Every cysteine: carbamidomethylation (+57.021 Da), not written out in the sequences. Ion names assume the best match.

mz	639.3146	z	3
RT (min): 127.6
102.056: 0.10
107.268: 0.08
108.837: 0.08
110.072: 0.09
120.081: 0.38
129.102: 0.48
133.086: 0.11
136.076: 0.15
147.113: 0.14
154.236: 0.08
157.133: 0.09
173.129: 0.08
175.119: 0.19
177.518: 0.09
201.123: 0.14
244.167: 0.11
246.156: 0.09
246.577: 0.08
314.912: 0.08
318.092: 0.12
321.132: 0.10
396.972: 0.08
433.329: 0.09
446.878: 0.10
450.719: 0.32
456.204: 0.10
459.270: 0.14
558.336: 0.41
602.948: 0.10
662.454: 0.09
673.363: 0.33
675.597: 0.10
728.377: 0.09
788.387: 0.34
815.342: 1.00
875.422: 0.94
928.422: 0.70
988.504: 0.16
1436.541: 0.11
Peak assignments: y1 +R at 175.119; y2 +A at 246.156; y4 +NV at 459.270; y5 +V at 558.336; y6 +D at 673.363; y7 +D at 788.387; y8 +S at 875.422; y9 +L at 988.504; b6 at 815.342; b7 +I at 928.422; b7-NH3²⁺ at 456.204; internal-LS-CO at 173.129; internal-LS at 201.123; internal-SDD at 318.092; imm E at 102.056
Hits:
  NNRWEDILSDDVNVAR (confidence 0.99)
Mods: none
Molecular formula: C80H126N26O29
Calculated monoisotopic mass: 1914.9184 Da
Precursor error: +1.9 ppm
From protein: Cartilage acidic protein 1 (Crtac1, Q8R555)
Position in protein: 155-170
Precursor neutral mass: 1914.922 Da

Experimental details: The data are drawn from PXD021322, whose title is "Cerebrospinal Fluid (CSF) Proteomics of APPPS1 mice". The origin of the sample is Mus musculus. Conditions of this sample: material: cerebrospinal fluid; time: adult. Proteins were digested with trypsin. How were the spectra acquired? On Q Exactive, using HCD.